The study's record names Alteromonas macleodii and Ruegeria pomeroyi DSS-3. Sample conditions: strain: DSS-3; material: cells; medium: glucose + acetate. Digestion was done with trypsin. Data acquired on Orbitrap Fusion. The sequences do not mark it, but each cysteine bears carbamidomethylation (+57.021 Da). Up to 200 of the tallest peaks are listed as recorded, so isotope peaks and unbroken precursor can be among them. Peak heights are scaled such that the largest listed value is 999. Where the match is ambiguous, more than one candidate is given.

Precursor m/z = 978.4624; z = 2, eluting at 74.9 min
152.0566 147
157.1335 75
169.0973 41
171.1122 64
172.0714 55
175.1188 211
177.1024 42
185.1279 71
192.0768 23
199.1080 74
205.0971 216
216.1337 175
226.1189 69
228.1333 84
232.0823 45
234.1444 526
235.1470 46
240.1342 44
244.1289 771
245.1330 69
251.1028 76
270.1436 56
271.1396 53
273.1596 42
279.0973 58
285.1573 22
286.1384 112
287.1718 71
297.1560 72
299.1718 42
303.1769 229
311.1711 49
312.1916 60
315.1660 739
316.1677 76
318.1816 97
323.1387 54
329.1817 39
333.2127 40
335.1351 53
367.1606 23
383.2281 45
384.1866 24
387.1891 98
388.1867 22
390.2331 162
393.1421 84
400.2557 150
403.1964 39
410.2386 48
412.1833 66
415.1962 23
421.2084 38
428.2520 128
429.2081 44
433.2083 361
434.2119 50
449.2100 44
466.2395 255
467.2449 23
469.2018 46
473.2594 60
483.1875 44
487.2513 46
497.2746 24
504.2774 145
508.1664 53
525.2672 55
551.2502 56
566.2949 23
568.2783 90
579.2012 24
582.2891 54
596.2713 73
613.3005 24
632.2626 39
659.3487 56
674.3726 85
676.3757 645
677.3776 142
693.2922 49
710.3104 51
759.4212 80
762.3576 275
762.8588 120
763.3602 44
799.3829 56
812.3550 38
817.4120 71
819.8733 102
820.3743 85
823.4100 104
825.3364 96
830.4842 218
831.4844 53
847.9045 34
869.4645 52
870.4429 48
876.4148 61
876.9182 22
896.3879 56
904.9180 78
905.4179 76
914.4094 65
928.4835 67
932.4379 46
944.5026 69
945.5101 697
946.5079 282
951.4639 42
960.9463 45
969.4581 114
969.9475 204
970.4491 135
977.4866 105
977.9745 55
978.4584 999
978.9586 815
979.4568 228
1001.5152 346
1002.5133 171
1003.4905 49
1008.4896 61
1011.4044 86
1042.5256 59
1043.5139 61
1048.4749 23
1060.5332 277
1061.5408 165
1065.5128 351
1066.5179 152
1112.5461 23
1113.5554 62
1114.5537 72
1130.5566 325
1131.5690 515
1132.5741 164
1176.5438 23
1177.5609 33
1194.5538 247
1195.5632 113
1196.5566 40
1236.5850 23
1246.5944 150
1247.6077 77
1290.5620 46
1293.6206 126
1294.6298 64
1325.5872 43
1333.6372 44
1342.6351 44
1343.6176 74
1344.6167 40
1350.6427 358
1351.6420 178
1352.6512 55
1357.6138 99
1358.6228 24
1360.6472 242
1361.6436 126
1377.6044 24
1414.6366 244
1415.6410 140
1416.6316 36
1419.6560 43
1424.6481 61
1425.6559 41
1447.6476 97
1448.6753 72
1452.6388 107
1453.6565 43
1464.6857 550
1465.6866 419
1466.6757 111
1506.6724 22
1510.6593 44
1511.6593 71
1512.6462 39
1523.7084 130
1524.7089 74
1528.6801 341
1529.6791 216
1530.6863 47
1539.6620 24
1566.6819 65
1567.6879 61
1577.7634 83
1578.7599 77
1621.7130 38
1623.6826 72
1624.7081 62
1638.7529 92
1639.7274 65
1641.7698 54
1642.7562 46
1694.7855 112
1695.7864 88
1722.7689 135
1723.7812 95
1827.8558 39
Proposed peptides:
1. SGVAINGYEGGQM(+15.99)PLYQR (90%)
PTMs: oxidation on M13; Elemental formula: C84H130N24O28S; Monoisotopic mass: 1954.9207 Da; Share of listed intensity explained: 52%; Cleavages seen: 15 of 17; Observed mass: 1954.910 Da; Order not shown by the fragments: S1-V3
Matched peaks:
978.4584,p++
978.9586,p++ isotope
244.1289,b3+
315.1660,b4+
676.3757,y5+
1464.6857,y13-CH4SO+
1465.6866,y13-CH4SO+ isotope
1350.6427,y12-CH4SO+
1065.5128,y9+
1001.5152,y9-CH4SO+
1528.6801,y13+
1130.5566,y10-CH4SO+
466.2395,y3+
1194.5538,y10+
1414.6366,y12+
303.1769,y2+
979.4568,p++ 2nd isotope
1529.6791,y13+ isotope
175.1188,y1+
969.9475,p-NH3++
1351.6420,y12-CH4SO+ isotope
216.1337,a3+
1002.5133,y9-CH4SO+ isotope
1066.5179,y9+ isotope
400.2557,a5+
677.3776,y5+ isotope
1415.6410,y12+ isotope
970.4491,p-NH3++ isotope
428.2520,b5+
1293.6206,y11-CH4SO+
969.4581,p-H2O++
1195.5632,y10+ isotope
1694.7855,y15-H2O+
823.4100,y6+
1357.6138,y11+
1695.7864,y15-H2O+ isotope
228.1333,int GVA
1577.7634,y14-CH4SO+
1578.7599,y14-CH4SO+ isotope
316.1677,b4+ isotope
297.1560,b4-H2O+
1511.6593,y13-NH3+
287.1718,a4+
226.1189,b3-H2O+
245.1330,b3+ isotope
1294.6298,y11-CH4SO+ isotope
1008.4896,y8+
659.3487,y5-NH3+
525.2672,b6-NH3+
1352.6512,y12-CH4SO+ 2nd isotope
1641.7698,y14+
582.2891,b7-NH3+
335.1351,int NGY
410.2386,b5-H2O+
1530.6863,y13+ 2nd isotope
449.2100,y3-NH3+
1510.6593,y13-H2O+
951.4639,y7+
299.1718,int AIN
1196.5566,y10+ 2nd isotope
847.9045,y15-H2O++
1377.6044,b14+
1358.6228,y11+ isotope
467.2449,y3+ isotope
1176.5438,y10-H2O+
285.1573,int ING